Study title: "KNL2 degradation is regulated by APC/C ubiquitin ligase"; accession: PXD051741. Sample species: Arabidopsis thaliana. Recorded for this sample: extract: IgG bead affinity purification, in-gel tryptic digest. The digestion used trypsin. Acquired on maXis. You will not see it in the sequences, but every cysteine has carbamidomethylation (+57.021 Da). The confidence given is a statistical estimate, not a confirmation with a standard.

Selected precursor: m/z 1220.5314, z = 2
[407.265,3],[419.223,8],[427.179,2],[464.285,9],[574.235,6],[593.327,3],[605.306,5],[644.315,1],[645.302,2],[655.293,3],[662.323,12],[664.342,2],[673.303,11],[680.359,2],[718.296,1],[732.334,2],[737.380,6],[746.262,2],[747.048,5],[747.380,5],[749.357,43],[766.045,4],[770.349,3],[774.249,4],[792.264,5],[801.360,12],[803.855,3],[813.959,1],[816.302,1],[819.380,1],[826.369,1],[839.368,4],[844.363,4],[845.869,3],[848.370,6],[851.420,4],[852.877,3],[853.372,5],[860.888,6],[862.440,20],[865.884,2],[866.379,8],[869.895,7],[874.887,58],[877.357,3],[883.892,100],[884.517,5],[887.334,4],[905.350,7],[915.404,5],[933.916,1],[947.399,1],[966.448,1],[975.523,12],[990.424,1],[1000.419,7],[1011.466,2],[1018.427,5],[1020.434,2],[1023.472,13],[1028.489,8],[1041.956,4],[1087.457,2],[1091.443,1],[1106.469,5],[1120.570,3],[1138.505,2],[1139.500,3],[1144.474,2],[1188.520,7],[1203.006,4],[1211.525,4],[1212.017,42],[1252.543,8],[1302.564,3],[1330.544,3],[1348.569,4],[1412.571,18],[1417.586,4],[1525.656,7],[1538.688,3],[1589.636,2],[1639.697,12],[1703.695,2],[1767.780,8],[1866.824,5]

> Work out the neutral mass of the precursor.
A neutral mass of 2439.048 Da follows from (m/z − 1.00728) × 2.

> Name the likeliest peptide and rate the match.
1. LDESEVQNLCNDGDNGSEGFIK | 0.99

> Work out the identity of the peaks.
m/z 407.265: y3
m/z 427.179: b4-H2O
m/z 464.285: y4
m/z 574.235: b5
m/z 593.327: y5
m/z 655.293: b6-H2O
m/z 673.303: b6
m/z 680.359: y6
m/z 737.380: y7
m/z 801.360: b7
m/z 851.420: y8
m/z 915.404: b8
m/z 933.916: y17++
m/z 966.448: y9
m/z 1011.466: b9-NH3
m/z 1023.472: y10
m/z 1028.489: b9
m/z 1041.956: y19++
m/z 1106.469: y20++
m/z 1138.505: y11
m/z 1188.520: b10
m/z 1211.525: precursor-H2O++
m/z 1212.017: precursor-NH3++
m/z 1252.543: y12
m/z 1302.564: b11
m/z 1412.571: y13
m/z 1417.586: b12
m/z 1525.656: y14
m/z 1589.636: b14
m/z 1639.697: y15
m/z 1866.824: y17

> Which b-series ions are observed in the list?
b5, b6, b7, b8, b9, b10, b11, b12 and b14.

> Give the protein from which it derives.
Kinetochore-associated protein KNL-2 homolog (KNL2, F4KCE9), residues 243 to 264.

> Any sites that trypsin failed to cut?
None present.